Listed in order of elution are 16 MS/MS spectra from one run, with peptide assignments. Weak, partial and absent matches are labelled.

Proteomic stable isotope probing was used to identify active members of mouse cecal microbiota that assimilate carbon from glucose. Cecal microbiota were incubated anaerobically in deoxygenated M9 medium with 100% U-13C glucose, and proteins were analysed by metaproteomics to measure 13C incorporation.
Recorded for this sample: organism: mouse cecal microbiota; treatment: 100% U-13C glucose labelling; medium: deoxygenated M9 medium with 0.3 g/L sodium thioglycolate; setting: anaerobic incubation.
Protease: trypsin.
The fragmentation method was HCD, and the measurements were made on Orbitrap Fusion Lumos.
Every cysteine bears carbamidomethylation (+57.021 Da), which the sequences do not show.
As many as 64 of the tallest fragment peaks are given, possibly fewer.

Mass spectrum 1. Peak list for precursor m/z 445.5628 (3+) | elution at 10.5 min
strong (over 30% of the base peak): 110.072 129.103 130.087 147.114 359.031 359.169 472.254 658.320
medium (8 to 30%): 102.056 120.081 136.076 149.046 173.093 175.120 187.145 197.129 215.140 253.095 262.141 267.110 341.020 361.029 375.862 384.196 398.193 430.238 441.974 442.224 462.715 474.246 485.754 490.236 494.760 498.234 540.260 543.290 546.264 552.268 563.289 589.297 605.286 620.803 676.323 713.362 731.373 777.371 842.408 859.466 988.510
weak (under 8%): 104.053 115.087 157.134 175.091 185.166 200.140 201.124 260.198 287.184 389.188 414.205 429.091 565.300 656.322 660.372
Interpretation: unassigned

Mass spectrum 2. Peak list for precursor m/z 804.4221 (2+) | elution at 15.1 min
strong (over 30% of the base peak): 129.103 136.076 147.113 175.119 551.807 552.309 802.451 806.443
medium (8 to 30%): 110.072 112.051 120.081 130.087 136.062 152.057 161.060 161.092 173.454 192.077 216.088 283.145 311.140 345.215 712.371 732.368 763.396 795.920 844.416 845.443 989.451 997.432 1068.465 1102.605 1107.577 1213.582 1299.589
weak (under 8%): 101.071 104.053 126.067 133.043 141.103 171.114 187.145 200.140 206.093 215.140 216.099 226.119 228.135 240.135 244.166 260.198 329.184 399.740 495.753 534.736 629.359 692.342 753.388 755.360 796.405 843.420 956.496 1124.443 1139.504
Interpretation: KGDTVYVLAGEDRGK (70%); else anything else (30%)
Ion assignments: 129.103 y1-H2O; 130.087 y1-NH3; 136.076 immonium Y; 147.113 y1; 283.145 b3-H2O; 732.368 y7; 763.396 b7; 795.920 p-NH3^2+; 845.443 y8; 1107.577 y10

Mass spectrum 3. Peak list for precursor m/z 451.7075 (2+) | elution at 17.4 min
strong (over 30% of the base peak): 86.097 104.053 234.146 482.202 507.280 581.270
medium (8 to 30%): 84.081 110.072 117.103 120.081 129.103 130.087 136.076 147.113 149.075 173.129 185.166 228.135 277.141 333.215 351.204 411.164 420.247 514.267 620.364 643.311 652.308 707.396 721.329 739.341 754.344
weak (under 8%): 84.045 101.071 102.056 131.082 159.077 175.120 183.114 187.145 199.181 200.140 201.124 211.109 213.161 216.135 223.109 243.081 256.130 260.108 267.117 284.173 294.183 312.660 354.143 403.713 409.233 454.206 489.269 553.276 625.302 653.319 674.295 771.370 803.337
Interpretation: MQEYGFK (95%)
Modifications: none; Elemental formula: C41H59N9O12S; Mass error: +0.1 ppm; Bonds covered: 6 of 6; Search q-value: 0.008
Ion assignments: 84.045 immonium E-H2O; 84.081 immonium K-NH3; 101.071 immonium Q; 102.056 immonium E; 104.053 immonium M; 120.081 immonium F; 129.103 y1-H2O; 130.087 y1-NH3; 136.076 immonium Y; 147.113 y1; 243.081 b2-NH3; 260.108 b2; 294.183 y2; 351.204 y3; 514.267 y4; 625.302 y5-H2O; 643.311 y5; 754.344 y6-NH3; 771.370 y6

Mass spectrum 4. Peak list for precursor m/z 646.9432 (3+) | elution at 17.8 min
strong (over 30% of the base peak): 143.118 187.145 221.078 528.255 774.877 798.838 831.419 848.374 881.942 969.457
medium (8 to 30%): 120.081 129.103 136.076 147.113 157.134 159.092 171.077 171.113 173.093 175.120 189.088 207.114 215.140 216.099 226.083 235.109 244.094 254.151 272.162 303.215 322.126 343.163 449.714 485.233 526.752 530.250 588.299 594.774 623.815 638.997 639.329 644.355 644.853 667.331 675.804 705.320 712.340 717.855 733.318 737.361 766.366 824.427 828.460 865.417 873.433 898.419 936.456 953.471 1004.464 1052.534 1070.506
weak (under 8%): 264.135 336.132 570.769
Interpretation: NEVMDMEEQKEDNTAR (90%)
Modifications: none; Elemental formula: C75H123N23O33S2; Mass error: -0.9 ppm; Bonds covered: 6 of 15; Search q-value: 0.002
Ion assignments: 175.120 y1; 216.099 a2; 226.083 b2-H2O; 244.094 b2; 343.163 b3; 675.804 y11^2+; 705.320 y6; 733.318 y12^2+; 798.838 y13^2+; 848.374 y14^2+

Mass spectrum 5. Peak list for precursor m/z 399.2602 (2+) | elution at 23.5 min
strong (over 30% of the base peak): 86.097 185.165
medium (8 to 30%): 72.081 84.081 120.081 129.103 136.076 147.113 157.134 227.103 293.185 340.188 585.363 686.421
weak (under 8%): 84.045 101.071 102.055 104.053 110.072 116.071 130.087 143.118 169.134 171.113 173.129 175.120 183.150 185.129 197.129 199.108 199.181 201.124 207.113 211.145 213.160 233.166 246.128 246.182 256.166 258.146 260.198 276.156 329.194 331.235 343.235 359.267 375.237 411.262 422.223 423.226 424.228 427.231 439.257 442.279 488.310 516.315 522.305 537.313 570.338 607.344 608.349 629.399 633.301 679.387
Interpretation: not identified

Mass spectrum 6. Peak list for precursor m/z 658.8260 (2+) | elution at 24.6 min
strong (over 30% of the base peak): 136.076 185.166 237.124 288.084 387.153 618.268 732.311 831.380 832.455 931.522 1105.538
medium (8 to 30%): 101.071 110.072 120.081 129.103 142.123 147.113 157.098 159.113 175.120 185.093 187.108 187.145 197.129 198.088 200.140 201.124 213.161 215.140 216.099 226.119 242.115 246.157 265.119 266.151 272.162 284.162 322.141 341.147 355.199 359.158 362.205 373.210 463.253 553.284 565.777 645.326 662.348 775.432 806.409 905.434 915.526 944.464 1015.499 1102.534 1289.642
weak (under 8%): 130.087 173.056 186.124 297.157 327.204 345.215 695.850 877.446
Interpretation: VSPQDLTDATNR (50%); else anything else (50%)
Ion assignments: 101.071 immonium Q; 159.113 a2; 175.120 y1; 187.108 b2; 266.151 b3-H2O; 284.162 b3; 565.777 y10^2+; 905.434 y8
Looks chimeric with: DGDVVGLAQTGTGK/2 at m/z 659.34, with 147.113 y1; 173.056 b2; 288.084 b3; 362.205 y4; 387.153 b4; 463.253 y5; 662.348 y7; 775.432 y8; 832.455 y9; 931.522 y10

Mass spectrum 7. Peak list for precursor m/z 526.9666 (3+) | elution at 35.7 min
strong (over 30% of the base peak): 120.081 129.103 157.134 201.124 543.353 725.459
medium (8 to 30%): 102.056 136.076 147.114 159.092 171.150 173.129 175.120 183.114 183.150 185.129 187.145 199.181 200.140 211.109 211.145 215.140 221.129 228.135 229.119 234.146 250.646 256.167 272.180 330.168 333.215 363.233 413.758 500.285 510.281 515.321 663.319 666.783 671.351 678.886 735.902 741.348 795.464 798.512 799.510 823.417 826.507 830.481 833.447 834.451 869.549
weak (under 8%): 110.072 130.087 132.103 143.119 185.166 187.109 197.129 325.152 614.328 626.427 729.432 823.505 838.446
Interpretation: VVKPLEELGNPVER (90%)
Modifications: none; Elemental formula: C70H119N19O22; Mass error: +0.2 ppm; Bonds covered: 5 of 13; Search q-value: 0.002
Ion assignments: 102.056 immonium E; 171.150 a2; 175.120 y1; 250.646 y4^2+; 500.285 y4; 614.328 y5; 671.351 y6; 795.464 b7
Looks chimeric with: DITPILASPK/2 at m/z 527.81, with 147.114 y1; 229.119 b2; 330.168 b3; 515.321 y5; 725.459 y7; 826.507 y8

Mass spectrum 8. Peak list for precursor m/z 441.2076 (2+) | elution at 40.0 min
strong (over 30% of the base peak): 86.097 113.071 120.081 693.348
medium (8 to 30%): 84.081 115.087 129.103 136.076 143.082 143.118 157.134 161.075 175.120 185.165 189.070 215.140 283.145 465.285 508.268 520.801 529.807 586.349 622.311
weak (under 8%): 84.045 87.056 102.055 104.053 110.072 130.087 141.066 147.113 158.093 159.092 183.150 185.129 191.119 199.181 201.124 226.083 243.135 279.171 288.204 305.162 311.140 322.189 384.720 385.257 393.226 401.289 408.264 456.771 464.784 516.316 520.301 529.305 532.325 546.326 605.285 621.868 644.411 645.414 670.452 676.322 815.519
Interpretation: GMANWFR (90%)
Modifications: none; Elemental formula: C40H56N12O9S; Mass error: -0.8 ppm; Bonds covered: 5 of 6; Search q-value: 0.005
Ion assignments: 87.056 immonium N; 104.053 immonium M; 120.081 immonium F; 158.093 y1-NH3; 159.092 immonium W; 161.075 a2; 175.120 y1; 189.070 b2; 305.162 y2-NH3; 322.189 y2; 508.268 y3; 605.285 y4-NH3; 622.311 y4; 676.322 y5-NH3; 693.348 y5

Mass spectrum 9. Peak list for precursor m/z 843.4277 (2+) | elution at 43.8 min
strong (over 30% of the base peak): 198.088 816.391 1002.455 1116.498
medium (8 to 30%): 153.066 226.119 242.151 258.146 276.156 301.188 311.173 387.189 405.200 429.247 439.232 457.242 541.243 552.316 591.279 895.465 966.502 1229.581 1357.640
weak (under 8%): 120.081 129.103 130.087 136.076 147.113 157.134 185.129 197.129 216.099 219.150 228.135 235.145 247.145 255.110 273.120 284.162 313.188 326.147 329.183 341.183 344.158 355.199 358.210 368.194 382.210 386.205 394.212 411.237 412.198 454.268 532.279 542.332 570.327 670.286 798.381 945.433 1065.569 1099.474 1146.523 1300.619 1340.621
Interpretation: VYSGDVVAGSYVLNSR (60%); else anything else (40%)
Ion assignments: 136.076 immonium Y; 235.145 a2; 439.232 y8-H2O^2+; 570.327 y5-H2O; 895.465 y8; 966.502 y9; 1065.569 y10
Looks chimeric with: GSALGALNGEPQWEEK/2 at m/z 843.41, with 147.113 y1; 216.099 b3; 276.156 y2; 329.183 b4; 386.205 b5; 405.200 y3; 457.242 b6; 591.279 y4; 816.391 y6; 945.433 y7; 1002.455 y8; 1116.498 y9; 1229.581 y10; 1300.619 y11; 1357.640 y12

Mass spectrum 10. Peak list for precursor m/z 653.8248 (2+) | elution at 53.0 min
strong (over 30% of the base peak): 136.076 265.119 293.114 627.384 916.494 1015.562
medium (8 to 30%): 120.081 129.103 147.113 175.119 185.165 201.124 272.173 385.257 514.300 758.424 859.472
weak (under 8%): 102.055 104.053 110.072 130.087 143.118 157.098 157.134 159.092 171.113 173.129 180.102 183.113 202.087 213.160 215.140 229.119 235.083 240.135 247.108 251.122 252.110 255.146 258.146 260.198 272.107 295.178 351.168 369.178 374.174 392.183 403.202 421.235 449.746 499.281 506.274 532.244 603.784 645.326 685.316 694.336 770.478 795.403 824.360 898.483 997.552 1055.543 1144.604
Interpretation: not identified
Several fragments fit a peptide of similar m/z: YEVGTMIEIPR/2 at m/z 654.34, with 175.119 y1; 272.173 y2; 293.114 b2; 385.257 y3; 392.183 b3; 514.300 y4; 627.384 y5; 758.424 y6; 859.472 y7; 916.494 y8; 1015.562 y9; 1144.604 y10

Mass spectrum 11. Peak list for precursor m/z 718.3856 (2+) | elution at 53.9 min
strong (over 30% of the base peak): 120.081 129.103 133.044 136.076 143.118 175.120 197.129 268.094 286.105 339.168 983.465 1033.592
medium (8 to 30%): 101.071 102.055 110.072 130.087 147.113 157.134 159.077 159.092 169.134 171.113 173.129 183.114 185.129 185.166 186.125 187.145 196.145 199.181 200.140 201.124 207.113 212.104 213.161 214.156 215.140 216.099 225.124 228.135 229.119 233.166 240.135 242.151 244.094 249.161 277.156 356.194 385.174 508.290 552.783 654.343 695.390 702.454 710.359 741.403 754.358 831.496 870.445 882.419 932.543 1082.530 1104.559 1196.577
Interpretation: DSTVTTESLTLLR (90%)
Modifications: none; Elemental formula: C60H106N16O24; Mass error: +0.0 ppm; Bonds covered: 5 of 12; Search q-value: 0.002
Ion assignments: 102.055 immonium E; 175.120 y1; 286.105 b3-H2O; 385.174 b4-H2O; 508.290 y9-H2O^2+; 702.454 y6; 831.496 y7; 932.543 y8; 1033.592 y9
Looks chimeric with: QLNVTQMDVFSR/2 at m/z 719.36, with 242.151 b2; 356.194 b3; 754.358 y6; 882.419 y7; 983.465 y8; 1082.530 y9; 1196.577 y10

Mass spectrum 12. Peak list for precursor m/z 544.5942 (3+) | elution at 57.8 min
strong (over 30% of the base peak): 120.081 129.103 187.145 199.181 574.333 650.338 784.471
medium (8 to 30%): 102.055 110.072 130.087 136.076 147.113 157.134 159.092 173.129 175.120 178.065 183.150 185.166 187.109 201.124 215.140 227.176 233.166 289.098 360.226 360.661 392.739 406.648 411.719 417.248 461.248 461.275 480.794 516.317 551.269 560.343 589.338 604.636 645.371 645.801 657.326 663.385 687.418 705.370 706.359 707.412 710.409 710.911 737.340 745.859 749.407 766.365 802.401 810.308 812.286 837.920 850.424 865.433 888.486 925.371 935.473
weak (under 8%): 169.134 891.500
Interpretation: no confident match
Several fragments fit a peptide of similar m/z: WAIDHNIPLLTNAR/3 at m/z 545.30, with 175.120 y1; 461.248 y4; 574.333 y5; 687.418 y6; 737.340 b6; 784.471 y7; 850.424 b7

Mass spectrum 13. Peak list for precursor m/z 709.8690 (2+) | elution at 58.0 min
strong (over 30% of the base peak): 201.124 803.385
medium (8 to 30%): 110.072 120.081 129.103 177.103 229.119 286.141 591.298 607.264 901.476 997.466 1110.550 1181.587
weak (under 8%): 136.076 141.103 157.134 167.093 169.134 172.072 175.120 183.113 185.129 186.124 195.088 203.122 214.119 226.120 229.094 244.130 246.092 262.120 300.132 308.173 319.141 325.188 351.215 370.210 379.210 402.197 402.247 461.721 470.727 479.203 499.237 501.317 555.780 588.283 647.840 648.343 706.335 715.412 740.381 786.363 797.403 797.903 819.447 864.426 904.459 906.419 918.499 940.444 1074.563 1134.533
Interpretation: QAMGLTLEELASR (25%); else anything else (75%)
Ion assignments: 175.120 y1; 901.476 y8-NH3; 918.499 y8

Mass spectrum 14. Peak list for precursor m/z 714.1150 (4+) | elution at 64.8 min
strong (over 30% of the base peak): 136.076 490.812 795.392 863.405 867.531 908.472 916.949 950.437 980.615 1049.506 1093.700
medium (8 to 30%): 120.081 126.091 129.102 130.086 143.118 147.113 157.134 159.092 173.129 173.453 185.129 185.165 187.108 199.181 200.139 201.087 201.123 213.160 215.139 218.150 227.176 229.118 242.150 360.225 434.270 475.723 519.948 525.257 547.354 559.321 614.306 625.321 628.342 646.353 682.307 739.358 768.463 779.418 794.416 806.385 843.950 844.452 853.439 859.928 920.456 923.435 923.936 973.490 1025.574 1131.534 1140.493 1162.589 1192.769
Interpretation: no confident match

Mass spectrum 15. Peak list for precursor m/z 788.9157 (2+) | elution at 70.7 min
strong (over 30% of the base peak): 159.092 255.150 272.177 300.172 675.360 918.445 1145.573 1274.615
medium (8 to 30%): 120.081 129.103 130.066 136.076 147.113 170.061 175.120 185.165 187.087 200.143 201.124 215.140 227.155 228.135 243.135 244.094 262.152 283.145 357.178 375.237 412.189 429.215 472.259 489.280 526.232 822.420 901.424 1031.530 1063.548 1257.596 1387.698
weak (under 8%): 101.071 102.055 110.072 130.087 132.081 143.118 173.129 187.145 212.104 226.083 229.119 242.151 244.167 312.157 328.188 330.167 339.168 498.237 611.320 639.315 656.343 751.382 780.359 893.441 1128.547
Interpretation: LDTLAGLLAGSETGMK (90%)
Modifications: none; Elemental formula: C67H117N17O24S; Mass error: -0.6 ppm; Bonds covered: 6 of 15; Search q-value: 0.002
Ion assignments: 102.055 immonium E; 129.103 y1-H2O; 130.087 y1-NH3; 147.113 y1; 201.124 a2; 229.119 b2; 312.157 b3-H2O; 330.167 b3; 780.359 y8; 893.441 y9; 1063.548 y11
Looks chimeric with: WLENLQDWNLSR/2 at m/z 787.39, with 175.120 y1; 262.152 y2; 300.172 b2; 375.237 y3; 429.215 b3; 489.280 y4; 656.343 b5; 675.360 y5; 918.445 y7; 1031.530 y8; 1145.573 y9; 1274.615 y10; 1387.698 y11

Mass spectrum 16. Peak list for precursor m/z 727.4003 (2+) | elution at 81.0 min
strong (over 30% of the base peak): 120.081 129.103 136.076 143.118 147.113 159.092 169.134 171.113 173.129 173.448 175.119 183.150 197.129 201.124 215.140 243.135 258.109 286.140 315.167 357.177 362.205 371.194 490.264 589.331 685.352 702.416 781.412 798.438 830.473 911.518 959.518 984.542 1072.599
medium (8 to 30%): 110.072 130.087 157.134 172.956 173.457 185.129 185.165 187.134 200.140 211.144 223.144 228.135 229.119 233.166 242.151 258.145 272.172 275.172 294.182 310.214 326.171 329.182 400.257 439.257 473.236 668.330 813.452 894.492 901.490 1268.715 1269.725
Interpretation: not identified
Several fragments fit a peptide of similar m/z: ISNIQEILPVLEQIVQSGAK/3 at m/z 727.08, with 147.113 y1; 201.124 b2; 275.172 y3; 315.167 b3; 362.205 y4; 490.264 y5; 589.331 y6; 685.352 b6; 702.416 y7; 798.438 b7; 830.473 y8; 911.518 b8; 959.518 y9; 1072.599 y10; 1268.715 y12